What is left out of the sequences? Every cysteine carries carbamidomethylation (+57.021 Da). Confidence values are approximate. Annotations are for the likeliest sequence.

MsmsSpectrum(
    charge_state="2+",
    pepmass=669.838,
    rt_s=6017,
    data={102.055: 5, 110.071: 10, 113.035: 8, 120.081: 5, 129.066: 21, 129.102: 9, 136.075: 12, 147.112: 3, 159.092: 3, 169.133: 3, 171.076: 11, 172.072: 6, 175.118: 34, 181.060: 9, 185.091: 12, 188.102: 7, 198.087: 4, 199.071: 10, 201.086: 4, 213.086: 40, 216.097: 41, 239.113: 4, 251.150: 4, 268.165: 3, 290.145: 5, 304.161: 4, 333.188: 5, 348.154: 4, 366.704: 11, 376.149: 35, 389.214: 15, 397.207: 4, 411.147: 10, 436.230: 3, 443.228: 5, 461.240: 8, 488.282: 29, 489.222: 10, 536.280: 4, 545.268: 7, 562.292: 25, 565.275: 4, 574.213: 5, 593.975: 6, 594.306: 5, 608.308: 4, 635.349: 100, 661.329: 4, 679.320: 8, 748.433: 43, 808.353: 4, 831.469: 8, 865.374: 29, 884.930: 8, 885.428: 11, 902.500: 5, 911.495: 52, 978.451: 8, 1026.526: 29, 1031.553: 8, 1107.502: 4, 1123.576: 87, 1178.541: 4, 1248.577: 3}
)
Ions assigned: 175.118 y1 +R; 290.145 y2 +D; 389.214 y3 +V; 488.282 y4 +V; 635.349 y5 +F; 748.433 y6 +L; 911.495 y7 +Y; 1026.526 y8 +D; 1123.576 y9 +P; 562.292 y9(2+); 216.097 b2 +TN; 198.087 b2-H2O; 199.071 b2-NH3; 411.147 b4-NH3; 574.213 b5-NH3; 188.102 a2; 661.329 precursor-NH3(2+); 185.091 int PD-CO; 213.086 int PD; 376.149 int PDY; 461.240 int FVVD; 120.081 imm. F; 136.075 imm. Y
Peptide: TNPDYLFVVDR
ID confidence: 0.99
Modifications: none; Molecular formula: C61H91N15O19; Intensity explained: 69%; Cleavages seen: 9 of 10; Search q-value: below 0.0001; Source protein: Iron-siderophore ABC transporter (Binding lipoprotein) (BATR1942_20615, A0ABM5M4E2); Precursor neutral mass: 1337.661 Da; Order not fixed by the main ion series: T1-N2
Likely also present: HILGDVPVAELGENEFNR, 3+, precursor 670.34. Ions: 251.150 b2; 436.230 y3; 536.280 b5; 565.275 y4; 808.353 y6; 831.469 b8; 865.374 y7; 1031.553 b10; 1107.502 y9; 1178.541 y10

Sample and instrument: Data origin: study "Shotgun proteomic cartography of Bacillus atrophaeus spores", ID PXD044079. Organism of origin: Bacillus atrophaeus ATCC 9372. Sample conditions: strain: ATCC 9372; material: spores; extract: SDS-PAGE single band, trypsin digest. The peptides result from digestion with trypsin. The instrument was Q Exactive HF.